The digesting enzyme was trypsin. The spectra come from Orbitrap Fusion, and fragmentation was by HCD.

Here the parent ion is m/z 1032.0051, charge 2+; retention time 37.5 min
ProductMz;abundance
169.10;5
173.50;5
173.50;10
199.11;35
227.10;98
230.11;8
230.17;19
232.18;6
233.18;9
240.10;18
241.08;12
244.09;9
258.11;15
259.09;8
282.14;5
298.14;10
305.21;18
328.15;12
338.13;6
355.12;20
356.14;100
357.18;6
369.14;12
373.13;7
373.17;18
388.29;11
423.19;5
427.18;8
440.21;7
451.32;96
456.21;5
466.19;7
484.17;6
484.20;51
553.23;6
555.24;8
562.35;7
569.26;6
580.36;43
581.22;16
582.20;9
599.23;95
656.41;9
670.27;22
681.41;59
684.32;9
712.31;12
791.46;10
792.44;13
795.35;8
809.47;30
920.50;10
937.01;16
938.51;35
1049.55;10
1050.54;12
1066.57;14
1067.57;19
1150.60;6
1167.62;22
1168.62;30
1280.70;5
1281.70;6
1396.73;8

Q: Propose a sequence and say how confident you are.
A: [+42.0106]-AAPEEQDLTQEQTEK[+304.2071]
Chance of being right: 99%

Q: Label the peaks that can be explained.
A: 282.14 -> b3 | 298.14 -> internal APE | 305.21 -> tag ion | 338.13 -> internal PEE-18 | 355.12 -> internal EQD-18 | 356.14 -> internal PEE | 357.18 -> internal QDL | 373.13 -> internal EQD | 427.18 -> internal APEE | 451.32 -> y1 | 484.20 -> internal PEEQ | 562.35 -> y2-18 | 580.36 -> y2 | 599.23 -> internal PEEQD | 681.41 -> y3 | 712.31 -> internal PEEQDL | 791.46 -> y4-18 | 792.44 -> y4-17 | 809.47 -> y4 | 920.50 -> y5-18 | 938.51 -> y5 | 1049.55 -> y6-17 | 1050.54 -> y6-17 13C | 1066.57 -> y6 | 1067.57 -> y6 13C | 1167.62 -> y7 | 1168.62 -> y7 13C | 1280.70 -> y8 | 1281.70 -> y8 13C

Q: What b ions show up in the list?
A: b3.

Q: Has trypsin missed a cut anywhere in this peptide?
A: No missed sites.